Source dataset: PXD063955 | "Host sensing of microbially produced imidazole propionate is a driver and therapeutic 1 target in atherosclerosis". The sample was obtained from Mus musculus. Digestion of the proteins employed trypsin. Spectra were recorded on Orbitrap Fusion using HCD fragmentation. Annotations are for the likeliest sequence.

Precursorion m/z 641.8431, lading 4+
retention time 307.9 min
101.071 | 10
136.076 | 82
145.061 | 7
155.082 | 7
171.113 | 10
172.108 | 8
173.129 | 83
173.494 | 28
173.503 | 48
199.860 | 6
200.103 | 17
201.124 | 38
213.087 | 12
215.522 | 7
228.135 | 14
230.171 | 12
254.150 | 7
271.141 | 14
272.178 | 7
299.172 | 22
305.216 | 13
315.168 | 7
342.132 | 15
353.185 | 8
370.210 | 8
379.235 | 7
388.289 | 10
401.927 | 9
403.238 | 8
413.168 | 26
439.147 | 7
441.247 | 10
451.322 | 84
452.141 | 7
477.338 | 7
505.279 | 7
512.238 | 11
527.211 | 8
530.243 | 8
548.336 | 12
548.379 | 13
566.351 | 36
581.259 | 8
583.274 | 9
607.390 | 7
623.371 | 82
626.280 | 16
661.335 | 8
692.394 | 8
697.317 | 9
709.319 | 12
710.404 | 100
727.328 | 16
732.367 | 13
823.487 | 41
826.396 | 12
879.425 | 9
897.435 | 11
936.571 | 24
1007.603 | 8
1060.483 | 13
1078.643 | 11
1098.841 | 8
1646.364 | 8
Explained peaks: 451.322 = y1 +K[TMTpro], 566.351 = y2 +D, 623.371 = y3 +G, 710.404 = y4 +S, 823.487 = y5 +L, 936.571 = y6 +I, 1007.603 = y7 +A, 1078.643 = y8 +A, 201.124 = b2 +SI, 315.168 = b3 +N, 727.328 = b7, 826.396 = b8 +V, 897.435 = b9 +A, 548.336 = y2-H2O, 692.394 = y4-H2O, 403.238 = y5-H2O++, 709.319 = b7-H2O, 879.425 = b9-H2O, 173.129 = a2, 145.061 = internal SG, 171.113 = internal AV, 172.108 = internal QA-CO, 200.103 = internal QA, 213.087 = internal PD, 228.135 = internal IN, 271.141 = internal QAA, 299.172 = internal AVQ, 342.132 = internal PDE, 370.210 = internal AAVQ, 413.168 = internal PDEA, 512.238 = internal PDEAV, 583.274 = internal PDEAVA, 101.071 = immonium Q, 136.076 = immonium Y, 305.216 = intact tag
Peptide matches:
  SINPDEAVAYGAAVQAAILSGDK[TMTpro], 99%
Modifications: a TMTpro tag on K23; Molecular formula: C106[13C]7H183N27[15N]2O38; Calculated monoisotopic mass: 2563.3454 Da; Source protein: Heat shock cognate 71 kDa protein (Hspa8, P63017); Taxon: Mus musculus; Stretches of unproven order: S1-I2, P4-A7, Y10-Q15